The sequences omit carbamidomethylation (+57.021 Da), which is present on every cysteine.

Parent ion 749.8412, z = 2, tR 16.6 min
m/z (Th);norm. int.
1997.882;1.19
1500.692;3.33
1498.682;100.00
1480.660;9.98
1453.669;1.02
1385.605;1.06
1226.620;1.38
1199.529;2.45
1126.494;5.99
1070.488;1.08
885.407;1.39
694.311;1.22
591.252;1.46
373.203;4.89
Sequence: LWEANHPYDPEK
Certainty: 90%
Modifications: none; Elemental formula: C69H95N17O21; Calculated monoisotopic mass: 1497.6888 Da; Intensity explained: 86%; Cleavages seen: 5 of 11; Source protein: DUF1750-domain-containing protein (PDIGIT_LOCUS8257, A0A9W4XKE2); Protein positions: 407-418; Protein's organism: Periconia digitata; Stretches of unproven order: A4-N5, H6-D9, P10-K12
Fragment ions:
373.203  y3
885.407  y7
1070.488  y9
1126.494  b9
1199.529  y10
1385.605  y11
1498.682  p

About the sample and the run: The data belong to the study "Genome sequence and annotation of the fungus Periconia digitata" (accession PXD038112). The biological material was derived from Periconia digitata. Sample details: strain: Y3 (CNCM I-4278); material: mycelium. Cleavage enzyme: trypsin. Analysis was carried out on timsTOF Pro.